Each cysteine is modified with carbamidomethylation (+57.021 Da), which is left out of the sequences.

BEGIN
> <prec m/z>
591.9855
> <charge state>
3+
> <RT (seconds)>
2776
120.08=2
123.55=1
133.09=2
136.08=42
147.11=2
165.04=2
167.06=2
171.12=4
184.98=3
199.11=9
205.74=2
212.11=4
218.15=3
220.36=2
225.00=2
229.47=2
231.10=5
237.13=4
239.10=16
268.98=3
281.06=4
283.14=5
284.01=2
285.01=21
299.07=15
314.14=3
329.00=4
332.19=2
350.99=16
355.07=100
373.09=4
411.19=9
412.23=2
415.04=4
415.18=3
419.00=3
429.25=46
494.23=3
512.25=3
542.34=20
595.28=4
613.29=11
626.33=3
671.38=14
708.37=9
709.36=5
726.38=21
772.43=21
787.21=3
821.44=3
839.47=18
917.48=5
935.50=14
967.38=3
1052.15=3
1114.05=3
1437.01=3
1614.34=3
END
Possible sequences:
1. TPPTDTILYTELPNAK, probability 99%
Chemical formula: C80H128N18O27
Precursor error: +8.5 ppm
Cleavages seen: 12 of 15
Precursor neutral mass: 1772.935 Da
Peak assignments: 147.11 y1, 218.15 y2, 332.19 y3, 429.25 y4, 542.34 y5, 671.38 y6, 772.43 y7, 935.50 y8, 199.11 b2, 512.25 b5, 613.29 b6, 726.38 b7, 839.47 b8, 412.23 y4-NH3, 917.48 y8-H2O, 494.23 b5-H2O, 595.28 b6-H2O, 708.37 b7-H2O, 821.44 b8-H2O, 171.12 a2, 212.11 int. PN, 231.10 int. TE, 283.14 int. PNA, 314.14 int. PTD, 411.19 int. PPTD, 136.08 imm. Y

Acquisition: organism=Homo sapiens. enzyme=trypsin. Precursors were fragmented using HCD.